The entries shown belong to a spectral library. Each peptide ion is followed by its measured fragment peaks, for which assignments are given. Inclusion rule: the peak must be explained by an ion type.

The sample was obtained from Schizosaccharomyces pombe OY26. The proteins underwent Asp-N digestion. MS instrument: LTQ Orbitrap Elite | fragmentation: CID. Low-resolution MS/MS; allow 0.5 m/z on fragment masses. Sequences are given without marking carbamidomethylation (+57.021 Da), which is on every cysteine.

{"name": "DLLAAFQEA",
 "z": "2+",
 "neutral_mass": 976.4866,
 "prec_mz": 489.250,
 "msms": [[201.01, 321, "a2 or y2-H2O"], [219.15, 135, "y2"], [229.02, 328, "b2"], [329.11, 239, "y3-H2O"], [342.16, 413, "b3"], [347.12, 663, "y3"], [395.20, 150, "b4-H2O"], [413.22, 585, "b4"], [456.29, 330, "a5"], [494.23, 270, "y4"], [565.25, 388, "y5"], [631.30, 1000, "b6"], [636.29, 436, "y6"], [749.34, 161, "y7"], [759.42, 232, "b7"], [888.37, 282, "b8"]]}
Estimated confidence: very high

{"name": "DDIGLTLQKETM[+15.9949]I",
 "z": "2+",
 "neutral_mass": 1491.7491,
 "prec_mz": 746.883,
 "msms": [[637.29, 760, "y5"], [878.40, 972, "y7"], [979.46, 1000, "y8"], [1214.53, 481, "b11"]]}
Estimated confidence: very high

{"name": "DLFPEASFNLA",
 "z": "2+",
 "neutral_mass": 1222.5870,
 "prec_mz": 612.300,
 "msms": [[229.01, 201, "b2"], [376.20, 404, "b3"], [447.26, 54, "y4-NH3"], [464.27, 131, "y4"], [533.26, 55, "y5-H2O"], [534.27, 134, "y5-NH3"], [551.32, 517, "y5"], [622.39, 57, "y6"], [673.37, 947, "b6"], [674.50, 90, "b6 13C"], [760.38, 254, "b7"], [830.45, 83, "y8-H2O"], [831.50, 103, "y8-NH3"], [848.44, 1000, "y8"], [849.52, 113, "y8 13C"], [907.48, 90, "b8"], [995.51, 49, "y9"], [1021.47, 501, "b9"]]}
Estimated confidence: very high